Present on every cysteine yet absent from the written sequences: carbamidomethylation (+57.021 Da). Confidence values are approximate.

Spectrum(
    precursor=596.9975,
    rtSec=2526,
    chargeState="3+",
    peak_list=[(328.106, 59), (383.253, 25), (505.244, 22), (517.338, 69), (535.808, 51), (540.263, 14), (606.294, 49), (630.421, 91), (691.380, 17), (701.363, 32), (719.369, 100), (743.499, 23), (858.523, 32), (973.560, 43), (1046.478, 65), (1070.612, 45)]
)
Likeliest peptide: GGFKDTLPDDLLASVLK
Reliability: 0.99
Modifications: none
Bonds covered: 8 of 16
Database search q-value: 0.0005
Stretches of unproven order: G1-D5, A13-K17
Identified fragments:
505.24  b5
517.34  y5
535.81  y10(2+)
606.29  b6
630.42  y6
691.38  y13-H2O(2+)
701.36  b7-H2O
719.37  b7
743.50  y7
858.52  y8
973.56  y9
1046.48  b10
1070.61  y10

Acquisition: Sample origin: Arabidopsis thaliana. Strep-Tactin XT affinity purification, SDS-PAGE, 6 gel slices per lane, in-gel trypsin digestion, nanoLC C18 100 min gradient, Q Exactive data-dependent MS/MS. Recorded for this sample: material: rosette leaf, StrepTactin affinity eluate. Cleaved with trypsin. Acquisition was done on Q Exactive.